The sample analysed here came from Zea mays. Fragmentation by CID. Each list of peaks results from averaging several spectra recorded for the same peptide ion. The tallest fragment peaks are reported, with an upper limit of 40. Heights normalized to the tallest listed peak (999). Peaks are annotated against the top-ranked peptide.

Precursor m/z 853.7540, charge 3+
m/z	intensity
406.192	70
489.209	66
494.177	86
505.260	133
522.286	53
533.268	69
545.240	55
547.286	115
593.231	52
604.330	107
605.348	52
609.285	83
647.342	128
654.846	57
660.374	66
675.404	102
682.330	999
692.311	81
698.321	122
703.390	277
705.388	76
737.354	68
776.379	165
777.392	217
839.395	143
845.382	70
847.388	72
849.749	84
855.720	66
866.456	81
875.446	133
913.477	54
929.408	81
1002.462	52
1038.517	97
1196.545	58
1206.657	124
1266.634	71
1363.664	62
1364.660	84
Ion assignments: 406.192 b3+, 489.209 internal-PPMY, 494.177 internal-YSDQ, 505.260 b4+, 533.268 y4-NH3+, 604.330 b5+, 647.342 y5+, 675.404 a6+, 682.330 y11++, 703.390 b6+, 737.354 y12-H2O++, 776.379 y6+, 847.388 y14++, 866.456 b7+, 875.446 y7+, 1038.517 y8+, 1196.545 b10+, 1266.634 y10+, 1363.664 y11+, 1364.660 y11+ iso1
Best match: LYEVVVYSDQPPMYVEPVFER
Chance of being right: 0.99
Modified residues: none
Intensity explained: 63%
Order not shown by the fragments: L1-E3, S8-Q10, P12-M13, P17-R21